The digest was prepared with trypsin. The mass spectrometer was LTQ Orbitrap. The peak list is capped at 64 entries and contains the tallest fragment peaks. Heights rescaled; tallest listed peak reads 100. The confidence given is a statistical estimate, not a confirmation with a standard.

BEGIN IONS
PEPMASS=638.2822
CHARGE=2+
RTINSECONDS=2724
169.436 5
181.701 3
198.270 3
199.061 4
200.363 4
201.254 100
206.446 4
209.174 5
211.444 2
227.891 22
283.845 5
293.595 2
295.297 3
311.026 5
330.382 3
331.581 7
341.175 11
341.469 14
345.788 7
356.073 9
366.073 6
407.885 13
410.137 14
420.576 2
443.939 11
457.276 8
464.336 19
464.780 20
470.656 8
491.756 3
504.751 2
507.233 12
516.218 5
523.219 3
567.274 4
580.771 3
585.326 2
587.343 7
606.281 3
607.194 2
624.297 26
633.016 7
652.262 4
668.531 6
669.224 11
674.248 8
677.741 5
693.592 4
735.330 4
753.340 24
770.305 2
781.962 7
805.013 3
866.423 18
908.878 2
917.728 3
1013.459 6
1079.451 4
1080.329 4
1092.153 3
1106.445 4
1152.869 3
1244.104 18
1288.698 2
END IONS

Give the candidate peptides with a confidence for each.
* N(+0.98)FM(+15.99)IQ(+0.98)GGDFTK 99%

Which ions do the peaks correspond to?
{"y6": 624.297, "y7": 753.340, "y8": 866.423, "b3": 410.137, "y9++": 507.233, "y9": 1013.459, "y5": 567.274, "b5": 652.262, "y7-H2O": 735.330, "y10++": 580.771, "y6-H2O": 606.281, "b4": 523.219}

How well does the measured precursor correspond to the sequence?
A theoretical m/z of 638.2817 puts the error at +0.7 ppm.

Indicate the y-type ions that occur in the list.
y5, y6, y7, y8, y9 and y10.

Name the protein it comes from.
Peptidyl-prolyl cis-trans isomerase (733019, Q1HPL6), residues 85 to 95; it is shared, with other genes numbering 1.